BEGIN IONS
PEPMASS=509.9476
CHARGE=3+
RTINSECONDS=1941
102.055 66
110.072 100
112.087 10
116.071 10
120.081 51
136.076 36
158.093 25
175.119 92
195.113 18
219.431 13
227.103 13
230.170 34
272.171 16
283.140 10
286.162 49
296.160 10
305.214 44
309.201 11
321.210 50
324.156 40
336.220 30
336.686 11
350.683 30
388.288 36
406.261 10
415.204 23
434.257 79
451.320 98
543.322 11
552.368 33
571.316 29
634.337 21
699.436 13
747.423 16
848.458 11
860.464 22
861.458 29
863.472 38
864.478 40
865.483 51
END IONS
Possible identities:
1. [+304.2071]-EHEEFTK[+304.2071]: 99%
Elemental formula: C56[13C]14H108N12[15N]4O21; Theoretical neutral mass: 1526.8226 Da; Precursor mass error: -1.1 ppm; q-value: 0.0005; Observed mass: 1526.821 Da
Annotation:
Imm-E: 102.055
Imm-H: 110.072
Imm-F: 120.081
b2++: 286.162
cleaved tag: 305.214
b3++: 350.683
a1+: 406.261
b4++: 415.204
b1+: 434.257
y1+: 451.320
a2+: 543.322
y2+: 552.368
b2+: 571.316
y3+: 699.436

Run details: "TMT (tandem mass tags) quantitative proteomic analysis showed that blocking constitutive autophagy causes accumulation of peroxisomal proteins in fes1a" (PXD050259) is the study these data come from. The sample was taken from Arabidopsis thaliana. Recorded for this sample: material: seedlings; medium: MS solid medium. Digest: trypsin. The fragmentation method was HCD, and the measurements were made on Q Exactive HF.